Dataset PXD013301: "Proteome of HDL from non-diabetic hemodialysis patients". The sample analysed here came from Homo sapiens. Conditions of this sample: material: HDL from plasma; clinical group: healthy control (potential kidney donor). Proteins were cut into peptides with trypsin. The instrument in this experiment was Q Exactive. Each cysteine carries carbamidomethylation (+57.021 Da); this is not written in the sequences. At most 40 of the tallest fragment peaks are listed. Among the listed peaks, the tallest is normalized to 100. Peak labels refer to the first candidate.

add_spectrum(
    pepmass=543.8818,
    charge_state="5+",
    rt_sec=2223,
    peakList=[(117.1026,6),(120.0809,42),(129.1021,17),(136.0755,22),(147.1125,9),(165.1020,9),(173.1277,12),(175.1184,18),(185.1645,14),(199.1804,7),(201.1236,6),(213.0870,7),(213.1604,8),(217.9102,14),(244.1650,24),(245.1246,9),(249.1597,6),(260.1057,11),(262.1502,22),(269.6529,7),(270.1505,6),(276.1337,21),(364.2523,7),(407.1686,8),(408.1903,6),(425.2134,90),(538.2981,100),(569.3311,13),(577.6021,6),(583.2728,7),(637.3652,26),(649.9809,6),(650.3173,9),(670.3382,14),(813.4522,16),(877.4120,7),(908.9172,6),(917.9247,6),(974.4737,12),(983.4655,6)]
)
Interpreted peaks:
120.0809: imm F
136.0755: imm Y
173.1277: int. SL-CO
175.1184: y1
185.1645: int. LV-CO
201.1236: int. SL
213.1604: int. LV
245.1246: y2-NH3
260.1057: b2
262.1502: y2
269.6529: y4^2
408.1903: y3-NH3
425.2134: y3
538.2981: y4
637.3652: y5
974.4737: b17-H2O^2
983.4655: b17^2
Sequence: VCKEFSHLGKEDFTSLSLVLYSR [0.90]
Modified residues: only the fixed ones
Monoisotopic mass: 2714.3738 Da
Error: -0.4 ppm
Backbone bonds with an ion: 7 of 22
From protein: Vitamin D-binding protein (GC, P02774)
Residues: 28-50
Taxon: Homo sapiens
Neutral mass: 2714.373 Da